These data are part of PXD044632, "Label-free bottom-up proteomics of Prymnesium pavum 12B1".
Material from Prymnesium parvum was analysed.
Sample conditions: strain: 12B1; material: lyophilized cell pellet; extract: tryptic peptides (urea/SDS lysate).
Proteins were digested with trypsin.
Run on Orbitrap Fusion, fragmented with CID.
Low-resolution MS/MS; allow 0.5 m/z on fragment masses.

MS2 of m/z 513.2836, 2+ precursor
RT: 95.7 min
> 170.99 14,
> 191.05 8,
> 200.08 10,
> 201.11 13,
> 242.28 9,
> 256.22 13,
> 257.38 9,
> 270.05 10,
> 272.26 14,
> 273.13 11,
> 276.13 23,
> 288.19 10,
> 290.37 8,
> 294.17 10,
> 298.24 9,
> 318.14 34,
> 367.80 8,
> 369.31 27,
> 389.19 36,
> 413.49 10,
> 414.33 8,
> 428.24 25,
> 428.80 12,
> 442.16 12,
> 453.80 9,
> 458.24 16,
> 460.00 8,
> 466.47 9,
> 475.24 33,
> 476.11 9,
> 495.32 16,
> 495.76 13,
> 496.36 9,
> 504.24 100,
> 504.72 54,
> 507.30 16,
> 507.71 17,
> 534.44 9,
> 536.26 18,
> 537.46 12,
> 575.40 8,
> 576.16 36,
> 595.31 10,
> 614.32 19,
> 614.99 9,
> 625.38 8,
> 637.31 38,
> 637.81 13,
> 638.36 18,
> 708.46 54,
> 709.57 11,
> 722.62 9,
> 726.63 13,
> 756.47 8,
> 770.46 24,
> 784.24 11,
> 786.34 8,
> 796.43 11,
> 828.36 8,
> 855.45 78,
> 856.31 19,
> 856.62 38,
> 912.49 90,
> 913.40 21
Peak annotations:
| m/z | ion |
|---|---|
| 276.13 | y2 |
| 536.26 | y4 |
| 637.31 | y5 |
| 708.46 | y6 |
| 855.45 | y7 |
| 428.24 | y7²⁺ |
| 912.49 | y8 |
| 170.99 | b2 |
| 318.14 | b3 |
| 389.19 | y3 or b4 |
| 504.24 | prec-H2O²⁺ |
| 709.57 | y6 iso1 |
| 856.31 | y7 iso1 |
| 913.40 | y8 iso1 |
Rank 1: IGFATFLEK (confidence 99%)
PTMs: none | Chemical formula: C50H76N10O13 | Error: -6.5 ppm | Bonds covered: 6 of 8 | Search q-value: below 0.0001 | Protein's organism: Prymnesium parvum | Observed mass: 1024.553 Da